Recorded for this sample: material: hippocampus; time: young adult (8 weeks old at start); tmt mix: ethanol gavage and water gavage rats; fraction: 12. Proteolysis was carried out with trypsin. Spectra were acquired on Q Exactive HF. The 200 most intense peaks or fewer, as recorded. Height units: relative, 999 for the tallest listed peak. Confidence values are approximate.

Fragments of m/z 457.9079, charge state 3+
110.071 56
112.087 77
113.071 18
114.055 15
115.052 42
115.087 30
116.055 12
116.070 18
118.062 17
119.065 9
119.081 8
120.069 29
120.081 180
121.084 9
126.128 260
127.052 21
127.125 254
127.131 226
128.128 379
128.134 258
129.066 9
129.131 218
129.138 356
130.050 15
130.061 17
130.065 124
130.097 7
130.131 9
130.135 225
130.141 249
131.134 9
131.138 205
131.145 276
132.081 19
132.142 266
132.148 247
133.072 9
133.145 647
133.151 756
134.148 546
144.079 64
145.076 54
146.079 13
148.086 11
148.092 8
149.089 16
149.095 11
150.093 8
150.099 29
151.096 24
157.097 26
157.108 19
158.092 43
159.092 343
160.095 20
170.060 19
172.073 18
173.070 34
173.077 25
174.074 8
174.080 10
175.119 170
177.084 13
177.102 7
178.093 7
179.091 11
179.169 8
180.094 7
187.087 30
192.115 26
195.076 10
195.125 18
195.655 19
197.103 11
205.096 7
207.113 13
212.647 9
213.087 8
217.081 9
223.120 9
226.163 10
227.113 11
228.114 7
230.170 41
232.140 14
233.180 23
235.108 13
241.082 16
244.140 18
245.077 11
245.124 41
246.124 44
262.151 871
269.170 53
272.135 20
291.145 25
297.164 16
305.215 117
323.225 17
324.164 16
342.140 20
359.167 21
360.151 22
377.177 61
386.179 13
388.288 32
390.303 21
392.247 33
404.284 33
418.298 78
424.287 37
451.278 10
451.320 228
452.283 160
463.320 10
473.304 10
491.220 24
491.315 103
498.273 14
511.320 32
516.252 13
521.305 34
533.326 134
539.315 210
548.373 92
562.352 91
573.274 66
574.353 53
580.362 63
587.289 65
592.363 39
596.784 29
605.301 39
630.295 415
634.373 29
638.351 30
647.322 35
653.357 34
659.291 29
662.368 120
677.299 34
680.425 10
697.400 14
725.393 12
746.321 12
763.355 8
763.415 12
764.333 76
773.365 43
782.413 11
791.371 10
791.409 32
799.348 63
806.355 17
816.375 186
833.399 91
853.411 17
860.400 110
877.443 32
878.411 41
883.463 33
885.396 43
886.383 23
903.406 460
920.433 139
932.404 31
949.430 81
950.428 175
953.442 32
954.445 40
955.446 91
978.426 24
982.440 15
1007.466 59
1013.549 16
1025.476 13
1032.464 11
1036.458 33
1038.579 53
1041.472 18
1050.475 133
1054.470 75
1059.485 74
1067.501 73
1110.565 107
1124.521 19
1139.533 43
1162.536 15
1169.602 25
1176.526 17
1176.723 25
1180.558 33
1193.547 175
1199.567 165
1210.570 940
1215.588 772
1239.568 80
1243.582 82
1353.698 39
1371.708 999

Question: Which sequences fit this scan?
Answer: [TMTpro]-FSWGGRDSR (confidence 0.99)

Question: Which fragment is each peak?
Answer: [(112.087, "immonium R-NH3"), (120.081, "immonium F"), (121.084, "immonium F iso1"), (126.128, "reporter"), (127.125, "reporter"), (127.131, "reporter"), (128.128, "reporter"), (128.134, "reporter"), (129.131, "reporter"), (129.138, "reporter"), (130.131, "reporter"), (130.135, "reporter"), (130.141, "reporter"), (131.134, "reporter"), (131.138, "reporter"), (131.145, "reporter"), (132.142, "reporter"), (132.148, "reporter"), (133.145, "reporter"), (133.151, "reporter"), (134.148, "reporter"), (157.108, "y1-H2O"), (158.092, "y1-NH3"), (159.092, "immonium W"), (160.095, "immonium W iso1"), (175.119, "y1"), (244.140, "y2-H2O"), (245.124, "y2-NH3"), (262.151, "y2"), (305.215, "whole tag"), (324.164, "y6²⁺"), (359.167, "y3-H2O"), (360.151, "y3-NH3"), (377.177, "y3"), (386.179, "int GGRD"), (424.287, "a1"), (452.283, "b1"), (498.273, "b6²⁺"), (511.320, "a2"), (516.252, "y4-NH3"), (521.305, "b2-H2O"), (539.315, "b2"), (573.274, "y5-NH3"), (630.295, "y6-NH3"), (647.322, "y6"), (697.400, "a3"), (725.393, "b3"), (782.413, "b4"), (816.375, "y7-NH3"), (833.399, "y7"), (903.406, "y8-NH3"), (920.433, "y8"), (1110.565, "b7"), (1371.708, "p")]

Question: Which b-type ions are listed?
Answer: b1, b2, b3, b4, b6 and b7.

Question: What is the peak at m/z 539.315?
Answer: That's b2 at m/z 539.315, in other words the first 2 residues (FS), charge 1+.

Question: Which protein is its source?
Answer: Myelin basic protein (Mbp, A0A8L2QCS8), residues 358 to 366.

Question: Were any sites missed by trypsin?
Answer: It contains 1, located after R6.